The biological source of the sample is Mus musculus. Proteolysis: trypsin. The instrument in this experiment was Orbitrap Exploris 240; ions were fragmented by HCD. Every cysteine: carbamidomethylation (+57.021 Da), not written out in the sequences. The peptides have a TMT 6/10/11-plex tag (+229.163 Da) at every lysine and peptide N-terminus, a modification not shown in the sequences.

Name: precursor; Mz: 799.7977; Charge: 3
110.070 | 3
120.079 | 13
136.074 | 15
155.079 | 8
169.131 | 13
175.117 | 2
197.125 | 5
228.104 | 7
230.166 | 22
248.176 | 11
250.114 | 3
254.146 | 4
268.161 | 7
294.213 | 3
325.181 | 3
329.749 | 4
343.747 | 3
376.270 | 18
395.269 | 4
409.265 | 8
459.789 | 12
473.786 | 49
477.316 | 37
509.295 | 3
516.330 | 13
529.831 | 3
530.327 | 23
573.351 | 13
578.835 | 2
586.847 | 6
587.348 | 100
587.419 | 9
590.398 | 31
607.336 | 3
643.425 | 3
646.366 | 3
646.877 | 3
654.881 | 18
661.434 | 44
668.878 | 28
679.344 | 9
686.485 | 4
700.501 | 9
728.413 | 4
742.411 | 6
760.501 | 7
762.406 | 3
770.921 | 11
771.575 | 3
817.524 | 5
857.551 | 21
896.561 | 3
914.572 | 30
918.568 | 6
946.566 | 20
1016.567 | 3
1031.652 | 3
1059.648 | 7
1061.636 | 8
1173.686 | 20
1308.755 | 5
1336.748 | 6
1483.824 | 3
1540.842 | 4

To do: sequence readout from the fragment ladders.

For precursor m/z 799.7977 and charge 3+: neutral mass 2396.371 Da.

For the y series, read from the C-terminus and start from water plus a proton (19.018):
y1 376.270: +357.252 = K(+229.16)
y2 477.316: +101.046 = T
y3 590.398: +113.082 = L/I
y4 661.434: +71.036 = A
y5 760.501: +99.067 = V
y6 857.551: +97.050 = P
y7 914.572: +57.021 = G
y8 1061.636: +147.064 = F
From the final y ion to the full peptide (MH+): 1335.74 = a gap, left open

b series read N-terminus first; origin at a proton (1.007):
b1 587.419: +586.412 = K(+229.16) with the terminal +229.16
b2 686.485: +99.066 = V
b3 817.524: +131.039 = M
b4 946.566: +129.042 = E
b5 1059.648: +113.082 = L/I
b6 1173.686: +114.038 = N
b7 1336.748: +163.062 = Y
b8 1483.824: +147.076 = F
b9 1540.842: +57.018 = G

The assignment is KVMEINYFGPVALTK, and calculation gives its mass as 2396.411 Da. The masses do not tell L from I, so that choice is not read from the ladders.

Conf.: 0.99
Fragment assignments:
120.08: imm. F
136.07: imm. Y
155.08: internal GP
169.13: internal PV-CO
197.13: internal PV
230.17: tag ion
254.15: internal GPV
268.16: internal PVA
294.21: b1++
325.18: internal GPVA
343.75: b2++
376.27: y1
409.27: b3++
473.79: b4++
477.32: y2
530.33: b5++
578.84: b6-NH3++
587.35: b6++
587.42: b1
590.40: y3
643.43: y4-H2O
661.43: y4
668.88: b7++
686.49: b2
742.41: b8++
760.50: y5
762.41: b9-NH3++
770.92: b9++
817.52: b3
857.55: y6
896.56: y7-H2O
914.57: y7
918.57: a4
946.57: b4
1031.65: a5
1059.65: b5
1061.64: y8
1173.69: b6
1308.76: a7
1336.75: b7
1483.82: b8
1540.84: b9